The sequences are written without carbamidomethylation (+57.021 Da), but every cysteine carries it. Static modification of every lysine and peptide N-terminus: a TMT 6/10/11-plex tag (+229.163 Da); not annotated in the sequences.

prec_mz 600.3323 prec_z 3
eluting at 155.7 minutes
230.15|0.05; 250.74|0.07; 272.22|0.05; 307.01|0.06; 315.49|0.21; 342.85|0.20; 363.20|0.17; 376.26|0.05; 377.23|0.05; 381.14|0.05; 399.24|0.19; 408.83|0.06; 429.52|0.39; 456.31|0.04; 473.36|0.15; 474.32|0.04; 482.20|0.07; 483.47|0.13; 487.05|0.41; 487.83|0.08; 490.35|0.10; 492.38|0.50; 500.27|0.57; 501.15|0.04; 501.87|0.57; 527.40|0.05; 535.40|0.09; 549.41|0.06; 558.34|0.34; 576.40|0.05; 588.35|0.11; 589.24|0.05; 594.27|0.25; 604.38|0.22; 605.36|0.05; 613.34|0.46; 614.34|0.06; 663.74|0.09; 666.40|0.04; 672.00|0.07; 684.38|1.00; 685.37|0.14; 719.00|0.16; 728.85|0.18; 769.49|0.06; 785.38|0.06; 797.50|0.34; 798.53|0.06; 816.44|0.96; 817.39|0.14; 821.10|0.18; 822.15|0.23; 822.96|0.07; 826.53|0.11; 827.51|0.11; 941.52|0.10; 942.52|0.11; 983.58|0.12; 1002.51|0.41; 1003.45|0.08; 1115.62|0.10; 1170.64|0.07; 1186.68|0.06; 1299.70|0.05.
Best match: FINPDWIALHTSR
Probability correct: 0.99
Calculated mass: 1797.9729 Da
Bonds covered: 9 of 12
Source protein: Dolichyl pyrophosphate Man9GlcNAc2 alpha-1,3-glucosyltransferase (ALG6, Q9Y672)
Location: 89-101
Observed mass: 1797.975 Da
Order not shown by the fragments: F1-I2, P4-D5, S12-R13
Assigned peaks:
250.74	y4^2
342.85	y6^2
363.20	y3
399.24	y7^2 or y10^3
482.20	y4-H2O
483.47	y8-H2O^2
490.35	b2
492.38	y8^2
500.27	y4
501.15	y4 iso1
501.87	b6^2
549.41	b7-H2O^2
558.34	b7^2
576.40	a3
604.38	b3
605.36	b3 iso1
613.34	y5
614.34	y5 iso1
666.40	y6-H2O
684.38	y6
685.37	y6 iso1
719.00	b10^2
769.49	b11^2
797.50	y7
816.44	b5
817.39	b5 iso1
983.58	y8
1002.51	b6
1003.45	b6 iso1
1115.62	b7
1186.68	b8
1299.70	b9

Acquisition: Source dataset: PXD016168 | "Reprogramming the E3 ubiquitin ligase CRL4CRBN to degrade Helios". Origin (species): Homo sapiens. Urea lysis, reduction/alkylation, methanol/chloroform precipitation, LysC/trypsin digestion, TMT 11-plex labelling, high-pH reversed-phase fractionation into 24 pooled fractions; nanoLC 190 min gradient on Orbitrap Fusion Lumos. Digestion enzyme: trypsin. Acquired on Orbitrap Fusion Lumos with CID. The fragment scans are low resolution (about ±0.5 m/z).